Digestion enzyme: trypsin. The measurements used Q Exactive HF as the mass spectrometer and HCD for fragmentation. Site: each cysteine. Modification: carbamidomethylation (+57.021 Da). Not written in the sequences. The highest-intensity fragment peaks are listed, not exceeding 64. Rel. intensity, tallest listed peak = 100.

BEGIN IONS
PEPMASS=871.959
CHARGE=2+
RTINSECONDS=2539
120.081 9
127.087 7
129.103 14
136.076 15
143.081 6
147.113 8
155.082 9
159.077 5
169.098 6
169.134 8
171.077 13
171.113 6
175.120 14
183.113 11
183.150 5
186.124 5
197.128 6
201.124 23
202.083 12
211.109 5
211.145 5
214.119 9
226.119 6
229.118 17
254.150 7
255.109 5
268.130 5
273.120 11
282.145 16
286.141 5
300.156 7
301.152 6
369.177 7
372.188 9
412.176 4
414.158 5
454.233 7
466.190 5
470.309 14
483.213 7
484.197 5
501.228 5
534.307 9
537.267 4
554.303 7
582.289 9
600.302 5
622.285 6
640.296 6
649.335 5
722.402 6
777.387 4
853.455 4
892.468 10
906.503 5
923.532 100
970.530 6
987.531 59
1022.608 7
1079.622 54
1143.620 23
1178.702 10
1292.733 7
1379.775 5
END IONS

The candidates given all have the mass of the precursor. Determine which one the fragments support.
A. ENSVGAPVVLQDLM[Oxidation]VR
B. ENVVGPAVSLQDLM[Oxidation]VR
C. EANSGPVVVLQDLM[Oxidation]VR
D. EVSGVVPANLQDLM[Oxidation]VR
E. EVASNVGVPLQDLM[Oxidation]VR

Selected: E, EVASNVGVPLQDLM[Oxidation]VR. Matched b and y ion counts: 5 for A, 5 for B, 5 for C, 6 for D and 10 for E.

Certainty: very strong, 99%
Fragment ions: 175.120 is y1, 201.124 is a2, 211.109 is b2-H2O, 229.118 is b2, 254.150 is internal-GVP, 255.109 is internal-ASN-H2O, 273.120 is internal-ASN, 282.145 is b3-H2O, 300.156 is b3, 301.152 is internal-SNV, 369.177 is b4-H2O, 372.188 is internal-VASN, 454.233 is internal-PLQD, 470.309 is y4-CH4SO, 501.228 is b5, 534.307 is y4, 582.289 is b6-H2O, 600.302 is b6, 640.296 is b7-NH3, 649.335 is y5, 777.387 is y6, 923.532 is y8-CH4SO, 987.531 is y8, 1022.608 is y9-CH4SO, 1079.622 is y10-CH4SO, 1143.620 is y10, 1292.733 is y12-CH4SO, 1379.775 is y13-CH4SO